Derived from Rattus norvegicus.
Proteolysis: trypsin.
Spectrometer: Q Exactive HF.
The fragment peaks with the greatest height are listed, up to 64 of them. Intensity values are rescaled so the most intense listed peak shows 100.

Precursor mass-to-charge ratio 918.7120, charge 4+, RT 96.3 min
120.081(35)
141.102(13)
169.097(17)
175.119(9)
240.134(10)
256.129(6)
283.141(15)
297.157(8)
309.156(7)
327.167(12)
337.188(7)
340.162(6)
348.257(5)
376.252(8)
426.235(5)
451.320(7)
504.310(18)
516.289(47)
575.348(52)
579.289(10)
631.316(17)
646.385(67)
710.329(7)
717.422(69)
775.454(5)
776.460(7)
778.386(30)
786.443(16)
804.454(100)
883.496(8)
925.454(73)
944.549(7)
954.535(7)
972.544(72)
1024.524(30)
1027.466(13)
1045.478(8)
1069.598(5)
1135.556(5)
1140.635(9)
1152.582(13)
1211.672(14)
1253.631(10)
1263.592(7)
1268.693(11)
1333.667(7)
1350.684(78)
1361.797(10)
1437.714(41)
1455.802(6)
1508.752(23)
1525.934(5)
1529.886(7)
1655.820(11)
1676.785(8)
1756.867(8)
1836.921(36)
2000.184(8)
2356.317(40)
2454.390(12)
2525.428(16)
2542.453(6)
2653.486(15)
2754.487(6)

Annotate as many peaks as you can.
Imm-F (120.081), int(PA-CO) (141.102), int(PA) (169.097), y1 (175.119), int(APA) (240.134), int(ASP) (256.129), int(PGQ) (283.141), int(PAAG) (297.157), int(PTQ-H2O) (309.156), int(PTQ) (327.167), int(PAPA) (337.188), int(GPGQ) (340.162), a1 (348.257), b1 (376.252), int(PTQV) (426.235), b2 (504.310), y5 (516.289), b3 (575.348), y6 (631.316), b4 (646.385), b5 (717.422), a6 (776.460), y7 (778.386), b6-H2O (786.443), b6 (804.454), b7-H2O (883.496), y8 (925.454), a8 (944.549), b8-H2O (954.535), b8 (972.544), y9 (1024.524), b9 (1069.598), y10-NH3 (1135.556), b10 (1140.635), y10 (1152.582), b11 (1211.672), y11 (1253.631), b12 (1268.693), y12-NH3 (1333.667), y12 (1350.684), y13 (1437.714), y14 (1508.752), y15 (1655.820), y16 (1756.867)

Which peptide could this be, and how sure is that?
(tmtpro)-AQAAASPAPAAGPGQMSFTFASPTQVFFDGANVR
Chance of being right: 0.99
Other candidates: none

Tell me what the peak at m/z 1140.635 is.
Peak at m/z 1140.635, assigned b10: the first 10 residues (AQAAASPAPA), charge 1+.

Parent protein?
ATP synthase F(1) complex subunit delta, mitochondrial (Atp5f1d, P35434), residues 23 to 56; it is shared, with other genes numbering 1.

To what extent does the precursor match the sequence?
The computed m/z is 918.7114; the error is therefore +0.7 ppm.

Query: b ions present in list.
b1, b2, b3, b4, b5, b6, b8, b9, b10, b11 and b12.